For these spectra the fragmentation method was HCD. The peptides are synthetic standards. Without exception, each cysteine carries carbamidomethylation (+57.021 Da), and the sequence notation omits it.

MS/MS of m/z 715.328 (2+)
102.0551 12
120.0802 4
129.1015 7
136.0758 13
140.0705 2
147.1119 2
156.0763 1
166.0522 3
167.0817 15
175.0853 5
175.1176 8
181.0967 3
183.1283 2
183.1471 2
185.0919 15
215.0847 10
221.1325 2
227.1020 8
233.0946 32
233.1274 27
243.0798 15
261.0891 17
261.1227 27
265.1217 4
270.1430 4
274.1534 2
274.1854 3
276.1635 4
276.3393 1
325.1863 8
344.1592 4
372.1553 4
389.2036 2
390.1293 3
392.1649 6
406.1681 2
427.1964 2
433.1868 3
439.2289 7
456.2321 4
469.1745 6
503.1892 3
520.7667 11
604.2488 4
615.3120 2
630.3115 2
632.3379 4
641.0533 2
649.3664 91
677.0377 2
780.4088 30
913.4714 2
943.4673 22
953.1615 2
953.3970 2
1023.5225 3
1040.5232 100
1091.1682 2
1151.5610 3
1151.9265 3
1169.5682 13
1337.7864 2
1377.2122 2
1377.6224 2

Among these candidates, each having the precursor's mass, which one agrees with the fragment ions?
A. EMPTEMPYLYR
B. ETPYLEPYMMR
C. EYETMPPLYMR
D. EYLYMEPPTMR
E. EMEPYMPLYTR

E, i.e. EMEPYMPLYTR.

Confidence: 0.99
Peak labels: y1 (175.1176); y2 (276.1635); y3 (439.2289); y5 (649.3664); y5(2+) (325.1863); y6 (780.4088); y7 (943.4673); y8 (1040.5232); y8(2+) (520.7667); y9 (1169.5682); b2 (261.0891); b3 (390.1293); y5-NH3 (632.3379); y9-H2O (1151.5610); b2-H2O (243.0798); b4-H2O (469.1745); a1 (102.0551); a2 (233.0946); internal EP (227.1020); internal PY-CO (233.1274); internal PY (261.1227); internal PYM (392.1649); immonium Y (136.0758)